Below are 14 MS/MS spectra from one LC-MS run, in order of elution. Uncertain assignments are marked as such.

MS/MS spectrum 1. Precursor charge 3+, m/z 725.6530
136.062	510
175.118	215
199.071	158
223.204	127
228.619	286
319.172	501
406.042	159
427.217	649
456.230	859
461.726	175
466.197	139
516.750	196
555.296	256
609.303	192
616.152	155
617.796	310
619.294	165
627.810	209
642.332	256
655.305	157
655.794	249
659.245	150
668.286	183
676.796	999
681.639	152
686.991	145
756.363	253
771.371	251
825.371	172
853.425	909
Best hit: ESLSTHTSPSQS[Phospho]PNSVHGSR [90%]
Calculated mass: 2173.9390 Da
Fragment matches:
y1	175.12
y3	319.17
y4	456.23
y4²⁺	228.62
y5	555.30
y6	642.33
y8	853.43
y8²⁺	427.22
b6	655.31
y9-H3PO4²⁺	461.73
y12-H3PO4²⁺	617.80
b2-H2O	199.07
b8-H2O	825.37

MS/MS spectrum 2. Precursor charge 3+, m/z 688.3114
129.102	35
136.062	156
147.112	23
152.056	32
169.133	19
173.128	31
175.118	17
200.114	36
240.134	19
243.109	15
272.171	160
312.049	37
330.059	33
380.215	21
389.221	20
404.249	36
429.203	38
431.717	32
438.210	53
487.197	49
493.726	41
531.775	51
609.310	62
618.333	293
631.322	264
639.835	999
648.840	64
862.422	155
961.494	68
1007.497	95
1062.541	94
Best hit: IGS[Phospho]GRSS[Phospho]PVTVNQTDKEK [50%] / IGSGRS[Phospho]S[Phospho]PVTVNQTDKEK [25%] / IGS[Phospho]GRS[Phospho]SPVTVNQTDKEK [15%]
These differ only in where the modification sits.
Fragment matches (best match):
y1	147.11
y3	404.25
y7	862.42
y7²⁺	431.72
y8	961.49
y9	1062.54
y9²⁺	531.78
y1-H2O	129.10
b3-H3PO4	240.13

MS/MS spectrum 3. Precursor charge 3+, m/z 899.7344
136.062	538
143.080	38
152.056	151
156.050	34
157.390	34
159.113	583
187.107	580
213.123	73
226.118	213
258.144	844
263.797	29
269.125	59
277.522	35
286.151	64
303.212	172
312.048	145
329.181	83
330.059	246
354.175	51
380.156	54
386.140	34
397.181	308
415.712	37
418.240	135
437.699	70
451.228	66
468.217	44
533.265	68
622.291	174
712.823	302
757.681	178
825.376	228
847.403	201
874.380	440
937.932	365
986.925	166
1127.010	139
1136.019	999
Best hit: SVAAPGNQPQPQPQQQS[Phospho]PEDDDRK [90%]
Calculated mass: 2696.1828 Da
Fragment matches:
y2	303.21
y3	418.24
y4	533.27
y7	874.38
y7²⁺	437.70
y16²⁺	986.93
b2	187.11
b3	258.14
b4	329.18
y12-H3PO4²⁺	712.82
y14-H3PO4²⁺	825.38
y16-H3PO4²⁺	937.93
y20-H3PO4²⁺	1136.02
a2	159.11
int. AA	143.08
int. QP	226.12
int. PGN	269.13
int. QPQ	354.18
int. PGNQ	397.18
int. QPQP	451.23
int. NQPQ	468.22
int. PGNQPQ	622.29

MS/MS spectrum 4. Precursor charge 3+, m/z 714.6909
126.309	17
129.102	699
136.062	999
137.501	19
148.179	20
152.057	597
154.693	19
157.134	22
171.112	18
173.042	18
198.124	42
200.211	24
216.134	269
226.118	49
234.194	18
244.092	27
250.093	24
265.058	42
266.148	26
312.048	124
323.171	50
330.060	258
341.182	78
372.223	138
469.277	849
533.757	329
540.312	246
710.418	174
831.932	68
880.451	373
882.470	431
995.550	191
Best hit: SKPS[Phospho]PQKDQALGDGIAPPQK [75%] / S[Phospho]KPSPQKDQALGDGIAPPQK [10%]
These differ only in where the modification sits.
Fragment matches (best match):
y3	372.22
y4	469.28
y5	540.31
y7	710.42
y9	882.47
y10	995.55
b2	216.13
y1-H2O	129.10
b2-H2O	198.12
int. APP	266.15
int. PPQ	323.17

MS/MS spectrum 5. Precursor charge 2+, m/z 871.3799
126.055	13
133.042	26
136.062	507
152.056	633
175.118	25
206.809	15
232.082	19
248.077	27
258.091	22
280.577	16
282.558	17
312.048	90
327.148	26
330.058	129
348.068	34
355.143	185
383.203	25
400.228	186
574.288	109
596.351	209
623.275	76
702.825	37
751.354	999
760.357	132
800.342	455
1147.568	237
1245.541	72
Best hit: AAPPC[Carbamidomethyl]PPC[Carbamidomethyl]QS[Phospho]PVPQR [90%]
Calculated mass: 1740.7477 Da
Fragment matches:
y1	175.12
y3	400.23
y5	596.35
y10	1245.54
y10²⁺	623.28
y13²⁺	800.34
y3-NH3	383.20
y10-H3PO4	1147.57
y10-H3PO4²⁺	574.29
y12-H3PO4²⁺	702.83
y13-H3PO4²⁺	751.35
int. PC[Carbamidomethyl]	258.09
int. PPC[Carbamidomethyl]	355.14
imm C(cam)	133.04

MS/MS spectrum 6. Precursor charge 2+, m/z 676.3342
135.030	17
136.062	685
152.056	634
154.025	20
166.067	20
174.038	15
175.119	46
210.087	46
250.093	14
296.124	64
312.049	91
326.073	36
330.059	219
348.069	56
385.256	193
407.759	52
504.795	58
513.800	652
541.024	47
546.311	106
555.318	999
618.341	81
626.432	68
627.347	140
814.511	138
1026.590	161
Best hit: GST[Phospho]PDSTLKPLR [98%]
Calculated mass: 1350.6544 Da
Fragment matches:
y1	175.12
y3	385.26
y5	626.43
y7	814.51
y7²⁺	407.76
y9	1026.59
y9²⁺	513.80
b3	326.07
y9-H2O²⁺	504.80
y10-H3PO4²⁺	555.32
precursor-H3PO4²⁺	627.35

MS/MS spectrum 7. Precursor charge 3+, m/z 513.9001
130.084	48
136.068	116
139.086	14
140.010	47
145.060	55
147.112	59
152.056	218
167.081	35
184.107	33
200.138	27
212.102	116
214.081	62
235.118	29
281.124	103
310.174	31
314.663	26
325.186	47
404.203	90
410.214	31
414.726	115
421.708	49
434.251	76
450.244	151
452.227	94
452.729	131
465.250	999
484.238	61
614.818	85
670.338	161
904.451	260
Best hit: SGS[Phospho]PNLPHSVSSYK [95%]
Calculated mass: 1538.6766 Da
Fragment matches:
y1	147.11
y2	310.17
y4	484.24
y6	670.34
y7²⁺	404.20
y8	904.45
y8²⁺	452.73
y11²⁺	614.82
y11³⁺	410.21
b2	145.06
y1-NH3	130.08
b3-H3PO4	214.08
int. PNL	325.19

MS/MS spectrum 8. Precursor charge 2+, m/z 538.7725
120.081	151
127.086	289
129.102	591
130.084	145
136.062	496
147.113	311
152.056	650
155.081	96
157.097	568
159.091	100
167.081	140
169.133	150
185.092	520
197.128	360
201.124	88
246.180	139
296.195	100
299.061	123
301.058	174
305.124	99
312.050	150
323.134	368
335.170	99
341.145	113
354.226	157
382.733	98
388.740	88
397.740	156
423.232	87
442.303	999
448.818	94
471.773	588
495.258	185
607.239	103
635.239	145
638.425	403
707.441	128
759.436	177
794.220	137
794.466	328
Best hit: SPSS[Phospho]PVPVVK [99%]
Calculated mass: 1075.5315 Da
Fragment matches:
y1	147.11
y2	246.18
y4	442.30
y6	638.43
y9²⁺	495.26
b2	185.09
b6	635.24
y1-H2O	129.10
y1-NH3	130.08
y7-H3PO4	707.44
y7-H3PO4²⁺	354.23
y8-H3PO4	794.47
y8-H3PO4²⁺	397.74
b2-H2O	167.08
b4-H3PO4	341.15
a2	157.10
int. PV-CO	169.13
int. PV	197.13
int. VPV	296.20

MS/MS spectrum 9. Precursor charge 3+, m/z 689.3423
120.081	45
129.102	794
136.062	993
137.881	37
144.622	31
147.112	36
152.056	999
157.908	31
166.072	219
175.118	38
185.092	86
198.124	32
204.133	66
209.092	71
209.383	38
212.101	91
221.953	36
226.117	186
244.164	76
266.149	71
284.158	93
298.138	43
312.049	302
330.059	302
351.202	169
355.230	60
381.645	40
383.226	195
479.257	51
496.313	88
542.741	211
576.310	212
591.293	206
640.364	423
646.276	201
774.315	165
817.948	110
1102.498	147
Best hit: KNPSVVIKPEAC[Carbamidomethyl]S[Phospho]PQFGK [90%]
Calculated mass: 2065.0068 Da
Fragment matches:
y1	147.11
y2	204.13
y3	351.20
y4	479.26
y5	576.31
y1-H2O	129.10
y10-H3PO4	1102.50
b2-NH3	226.12
imm F	120.08

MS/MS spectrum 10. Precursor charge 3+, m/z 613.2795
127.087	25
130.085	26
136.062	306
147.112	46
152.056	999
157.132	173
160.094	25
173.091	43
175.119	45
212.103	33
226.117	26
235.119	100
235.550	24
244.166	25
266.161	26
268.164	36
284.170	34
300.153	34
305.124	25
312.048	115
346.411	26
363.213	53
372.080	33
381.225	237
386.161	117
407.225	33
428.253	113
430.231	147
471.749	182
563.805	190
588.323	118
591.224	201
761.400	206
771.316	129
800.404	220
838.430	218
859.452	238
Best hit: TRS[Phospho]PS[Phospho]PTLGESLAPHK [60%] / T[Phospho]RSPS[Phospho]PTLGESLAPHK [10%] / T[Phospho]RS[Phospho]PSPTLGESLAPHK [5%]
These differ only in where the modification sits.
Fragment matches (best match):
y1	147.11
y2	284.17
y3	381.23
y8	838.43
y1-NH3	130.09
y2-H2O	266.16
y3-H2O	363.21
b5-H3PO4	591.22

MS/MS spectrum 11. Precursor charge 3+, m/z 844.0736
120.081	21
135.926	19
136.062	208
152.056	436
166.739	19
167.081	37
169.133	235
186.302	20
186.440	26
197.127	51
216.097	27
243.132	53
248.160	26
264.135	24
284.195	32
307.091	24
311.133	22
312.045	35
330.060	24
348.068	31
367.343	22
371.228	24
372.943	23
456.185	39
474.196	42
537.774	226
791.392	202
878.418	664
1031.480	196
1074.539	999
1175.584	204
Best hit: GS[Phospho]PSYTQASLGLLTPVSGTQEQTK [55%] / GSPS[Phospho]YTQASLGLLTPVSGTQEQTK [15%] / GSPSYTQAS[Phospho]LGLLTPVSGTQEQTK [10%]
These differ only in where the modification sits.
Fragment matches (best match):
y2	248.16
y7	791.39
y8	878.42
y10	1074.54
y10²⁺	537.77
y11	1175.58
b4-H3PO4	311.13
b5-H3PO4	474.20
b11-H3PO4	1031.48
int. PV-CO	169.13
int. PV	197.13
int. LGL	284.20
int. SLGL	371.23

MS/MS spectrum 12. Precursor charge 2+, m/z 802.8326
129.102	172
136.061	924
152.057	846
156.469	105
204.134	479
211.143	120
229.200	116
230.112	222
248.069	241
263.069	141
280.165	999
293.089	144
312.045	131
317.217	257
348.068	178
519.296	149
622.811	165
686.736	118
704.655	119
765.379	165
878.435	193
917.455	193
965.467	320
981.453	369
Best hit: DM[Oxidation]S[Phospho]PLSETEMALGK [90%]
Calculated mass: 1603.6511 Da
Fragment matches:
y2	204.13
y3	317.22
y5	519.30
y8	878.44
y9	965.47
b2	263.07
y1-H2O	129.10
y12-H3PO4²⁺	622.81

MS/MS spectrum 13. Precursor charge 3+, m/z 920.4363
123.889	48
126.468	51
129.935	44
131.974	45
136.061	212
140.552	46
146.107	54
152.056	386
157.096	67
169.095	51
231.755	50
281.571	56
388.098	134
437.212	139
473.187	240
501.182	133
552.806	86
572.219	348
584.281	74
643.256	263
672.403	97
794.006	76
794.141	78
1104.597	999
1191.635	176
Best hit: GNSSS[Phospho]PAPAASITSM[Oxidation]LSPSFTPTSVIR [30%] / GNSS[Phospho]SPAPAASITSM[Oxidation]LSPSFTPTSVIR [5%] / GNS[Phospho]SSPAPAASITSM[Oxidation]LSPSFTPTSVIR [5%] / GNSSSPAPAAS[Phospho]ITSM[Oxidation]LSPSFTPTSVIR [5%]
These differ only in where the modification sits.
Fragment matches (best match):
y6	672.40
y10	1104.60
y10²⁺	552.81
y11	1191.64

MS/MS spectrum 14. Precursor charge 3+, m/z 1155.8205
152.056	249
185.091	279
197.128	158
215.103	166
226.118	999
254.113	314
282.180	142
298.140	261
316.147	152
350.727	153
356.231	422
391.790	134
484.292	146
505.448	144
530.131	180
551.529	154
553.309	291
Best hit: VDTFPQPLAAPQC[Carbamidomethyl]HTLLAPEMEDNEMSC[Carbamidomethyl]S[Phospho]P [50%]
Fragment matches:
y4	530.13
b2	215.10
b3	316.15
y2-H3PO4	185.09
b3-H2O	298.14
int. PLA	282.18

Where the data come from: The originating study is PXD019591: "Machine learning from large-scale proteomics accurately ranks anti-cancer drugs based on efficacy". Species of origin: Homo sapiens. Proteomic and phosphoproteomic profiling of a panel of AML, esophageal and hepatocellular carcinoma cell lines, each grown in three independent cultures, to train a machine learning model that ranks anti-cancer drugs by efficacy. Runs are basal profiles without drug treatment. Sample conditions: material: cancer cell line. Proteins were proteolysed with trypsin. Recorded on Q Exactive Plus.